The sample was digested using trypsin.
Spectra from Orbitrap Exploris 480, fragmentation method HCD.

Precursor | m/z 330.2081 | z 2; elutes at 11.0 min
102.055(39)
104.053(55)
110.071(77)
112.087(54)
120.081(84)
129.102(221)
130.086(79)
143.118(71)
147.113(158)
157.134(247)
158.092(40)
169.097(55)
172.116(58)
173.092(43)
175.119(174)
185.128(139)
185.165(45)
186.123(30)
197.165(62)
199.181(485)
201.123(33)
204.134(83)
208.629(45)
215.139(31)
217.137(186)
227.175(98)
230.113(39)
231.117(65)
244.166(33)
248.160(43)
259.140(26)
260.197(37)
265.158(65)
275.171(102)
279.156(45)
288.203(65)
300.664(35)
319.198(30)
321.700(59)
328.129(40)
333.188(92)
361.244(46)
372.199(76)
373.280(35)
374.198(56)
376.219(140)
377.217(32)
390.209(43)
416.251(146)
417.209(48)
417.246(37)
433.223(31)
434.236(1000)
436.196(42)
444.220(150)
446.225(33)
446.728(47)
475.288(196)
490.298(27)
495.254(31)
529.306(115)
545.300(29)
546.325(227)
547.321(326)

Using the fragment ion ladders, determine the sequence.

The precursor has m/z 330.2081 and charge 2+, which gives a neutral mass of 658.402 Da.

Beginning at water plus a proton (19.018), read the y ions from the C-terminus:
y1 147.113: +128.095 = K
y2 204.134: +57.021 = G
y3 275.171: +71.037 = A
y4 376.219: +101.048 = T
y5 475.288: +99.069 = V
y6 546.325: +71.037 = A
MH+ minus the last y ion: 113.08 = L/I

It matches LAVTAGK, which is 658.401 Da by calculation. The masses do not tell L from I, so that choice is not read from the ladders.

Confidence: 95%
Peaks accounted for:
129.102,y1-18
130.086,y1-17
147.113,y1
157.134,a2
185.128,b2
186.123,y2-18
204.134,y2
230.113,int TAG
275.171,y3
376.219,y4
475.288,y5
546.325,y6